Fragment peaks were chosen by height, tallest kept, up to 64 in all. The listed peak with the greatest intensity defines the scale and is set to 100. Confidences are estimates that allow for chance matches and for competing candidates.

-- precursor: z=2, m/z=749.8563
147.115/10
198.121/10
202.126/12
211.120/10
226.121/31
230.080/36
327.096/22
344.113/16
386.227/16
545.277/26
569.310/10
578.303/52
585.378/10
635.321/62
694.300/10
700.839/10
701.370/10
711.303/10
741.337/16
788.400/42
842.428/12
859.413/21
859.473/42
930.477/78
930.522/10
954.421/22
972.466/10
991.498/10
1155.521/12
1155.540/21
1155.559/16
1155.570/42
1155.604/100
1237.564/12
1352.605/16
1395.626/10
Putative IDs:
- NDNPQAASRPWDK: very high, 99%
Mods: none | Calculated monoisotopic mass: 1497.6961 Da | Precursor error: +1.3 ppm | Cleavages seen: 8 of 12 | Taxon: Escherichia coli | Measured neutral mass: 1497.698 Da | Order not shown by the fragments: N1-D2, P4-Q5, P10-W11
Labelled peaks: 147.115 (y1); 230.080 (b2); 327.096 (b3-NH3); 545.277 (y4); 578.303 (y10^2); 635.321 (y11^2); 701.370 (y5); 711.303 (b7); 741.337 (prec-NH3^2); 788.400 (y6); 842.428 (y7-NH3); 930.477 (y8); 954.421 (b9); 1155.604 (y10); 1237.564 (b11); 1352.605 (b12)

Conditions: The sample derives from Escherichia coli. Recorded for this sample: extract: phosphopeptide enrichment. Protease used: trypsin. The data come from TripleTOF 5600.